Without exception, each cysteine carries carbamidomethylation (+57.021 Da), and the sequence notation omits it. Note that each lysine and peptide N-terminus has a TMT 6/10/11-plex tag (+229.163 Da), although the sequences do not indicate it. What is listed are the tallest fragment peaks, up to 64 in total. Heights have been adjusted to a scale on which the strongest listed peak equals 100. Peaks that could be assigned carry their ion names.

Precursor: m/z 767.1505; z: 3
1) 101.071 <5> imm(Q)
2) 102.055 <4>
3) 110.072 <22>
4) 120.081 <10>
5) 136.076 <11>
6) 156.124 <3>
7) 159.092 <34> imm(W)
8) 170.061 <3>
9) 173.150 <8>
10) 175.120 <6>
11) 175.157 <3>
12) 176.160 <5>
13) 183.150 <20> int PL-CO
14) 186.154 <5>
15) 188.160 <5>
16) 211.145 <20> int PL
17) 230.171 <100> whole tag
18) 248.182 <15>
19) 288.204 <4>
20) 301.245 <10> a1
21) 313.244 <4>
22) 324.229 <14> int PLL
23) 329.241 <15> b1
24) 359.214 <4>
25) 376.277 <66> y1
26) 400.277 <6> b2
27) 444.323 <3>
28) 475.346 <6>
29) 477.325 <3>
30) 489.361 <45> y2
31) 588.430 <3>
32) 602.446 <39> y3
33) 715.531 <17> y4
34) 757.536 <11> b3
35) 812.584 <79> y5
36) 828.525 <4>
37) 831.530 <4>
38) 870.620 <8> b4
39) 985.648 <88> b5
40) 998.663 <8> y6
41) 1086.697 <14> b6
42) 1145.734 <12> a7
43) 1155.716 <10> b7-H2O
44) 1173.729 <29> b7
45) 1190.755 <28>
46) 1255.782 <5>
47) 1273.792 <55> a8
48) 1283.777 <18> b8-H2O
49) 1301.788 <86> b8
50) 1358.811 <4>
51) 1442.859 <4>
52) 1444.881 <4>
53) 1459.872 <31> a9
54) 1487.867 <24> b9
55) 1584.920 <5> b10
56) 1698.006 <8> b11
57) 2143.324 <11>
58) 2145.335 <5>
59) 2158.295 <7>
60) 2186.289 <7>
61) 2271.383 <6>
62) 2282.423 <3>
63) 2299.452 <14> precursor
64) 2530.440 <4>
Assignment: VAKLDTSQWPLLLK
Conf.: very high
Chemical formula: C100[13C]12H186N21[15N]3O26 | Share of listed intensity explained: 80% | Bond coverage: 13 of 13 | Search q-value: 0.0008 | From protein: H/ACA ribonucleoprotein complex subunit DKC1 (DKC1, O60832) | Location: 44-57 | Taxon: Homo sapiens | Residues whose order the peaks leave open: none

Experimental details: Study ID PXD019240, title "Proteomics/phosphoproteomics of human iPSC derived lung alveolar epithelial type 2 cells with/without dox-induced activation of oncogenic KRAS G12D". Taxon: Homo sapiens. Sample conditions: strain: iPSC line with NKX2-1 GFP and SFTPC tdTomato reporters; material: iPSC-derived alveolar epithelial type 2 cells; genotype: doxycycline-inducible KRAS G12D in AAVS1; extract: whole proteome; tmt mix: doxycycline vs vehicle. enzyme=trypsin. Instrument used: Q Exactive HF-X. Note that fragments of known charge are reported as if singly charged.